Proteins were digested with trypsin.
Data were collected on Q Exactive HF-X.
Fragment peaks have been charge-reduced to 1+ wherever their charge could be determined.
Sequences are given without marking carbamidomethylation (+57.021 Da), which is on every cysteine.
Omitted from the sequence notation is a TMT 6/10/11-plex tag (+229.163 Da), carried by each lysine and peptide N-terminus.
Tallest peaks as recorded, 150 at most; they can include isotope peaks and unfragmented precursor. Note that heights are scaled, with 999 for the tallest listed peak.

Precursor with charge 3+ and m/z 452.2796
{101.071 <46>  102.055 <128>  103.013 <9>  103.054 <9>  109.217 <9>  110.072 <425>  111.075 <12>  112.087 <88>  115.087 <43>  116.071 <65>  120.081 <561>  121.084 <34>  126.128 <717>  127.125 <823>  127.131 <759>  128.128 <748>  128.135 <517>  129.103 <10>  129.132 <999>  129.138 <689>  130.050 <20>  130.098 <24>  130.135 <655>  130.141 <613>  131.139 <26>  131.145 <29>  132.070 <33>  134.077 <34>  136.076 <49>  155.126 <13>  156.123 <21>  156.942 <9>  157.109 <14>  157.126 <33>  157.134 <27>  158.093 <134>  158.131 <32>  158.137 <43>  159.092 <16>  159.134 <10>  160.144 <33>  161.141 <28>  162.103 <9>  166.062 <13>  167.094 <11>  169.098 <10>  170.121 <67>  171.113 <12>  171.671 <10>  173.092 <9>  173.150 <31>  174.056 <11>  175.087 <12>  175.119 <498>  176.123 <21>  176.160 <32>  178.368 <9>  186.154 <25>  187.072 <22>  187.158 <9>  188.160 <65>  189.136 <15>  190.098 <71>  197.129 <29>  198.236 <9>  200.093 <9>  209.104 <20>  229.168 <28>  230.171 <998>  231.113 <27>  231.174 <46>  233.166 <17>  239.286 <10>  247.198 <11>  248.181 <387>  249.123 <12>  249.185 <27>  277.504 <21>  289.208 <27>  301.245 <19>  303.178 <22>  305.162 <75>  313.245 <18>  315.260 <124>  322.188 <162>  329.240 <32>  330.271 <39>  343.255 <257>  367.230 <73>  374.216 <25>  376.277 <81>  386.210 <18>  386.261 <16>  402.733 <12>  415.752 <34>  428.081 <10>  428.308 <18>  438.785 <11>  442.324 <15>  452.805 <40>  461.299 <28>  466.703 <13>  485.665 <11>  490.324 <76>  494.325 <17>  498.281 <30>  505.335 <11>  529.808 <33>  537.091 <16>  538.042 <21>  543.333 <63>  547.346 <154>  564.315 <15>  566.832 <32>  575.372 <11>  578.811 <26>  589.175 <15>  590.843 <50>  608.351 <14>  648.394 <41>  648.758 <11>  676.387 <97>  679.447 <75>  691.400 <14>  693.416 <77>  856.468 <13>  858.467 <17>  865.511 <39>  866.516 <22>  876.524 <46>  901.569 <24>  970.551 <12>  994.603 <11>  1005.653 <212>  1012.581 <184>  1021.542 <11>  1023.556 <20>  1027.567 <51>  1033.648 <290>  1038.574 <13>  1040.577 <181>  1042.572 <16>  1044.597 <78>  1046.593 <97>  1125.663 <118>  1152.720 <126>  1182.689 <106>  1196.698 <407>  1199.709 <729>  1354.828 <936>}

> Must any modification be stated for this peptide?
No, nothing to report.

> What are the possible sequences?
* LFGEKFR	secure

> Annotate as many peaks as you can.
102.055 immonium E, 112.087 immonium R-NH3, 120.081 immonium F, 121.084 immonium F 13C, 126.128 tag reporter, 127.125 tag reporter, 127.131 tag reporter, 128.128 tag reporter, 128.135 tag reporter, 129.132 tag reporter, 129.138 tag reporter, 130.135 tag reporter, 130.141 tag reporter, 131.139 tag reporter, 131.145 tag reporter, 157.109 y1-H2O, 158.093 y1-NH3, 175.119 y1, 176.123 y1 13C, 230.171 tag ion, 231.174 tag ion 13C, 305.162 y2-NH3, 315.260 a1, 322.188 y2, 343.255 b1, 490.324 b2, 498.281 y6-NH3 2+, 547.346 b3, 648.394 a4, 676.387 b4, 679.447 y3, 691.400 internal FGEK, 865.511 y5, 866.516 y5 13C, 1005.653 a5, 1012.581 y6, 1033.648 b5, 1354.828 precursor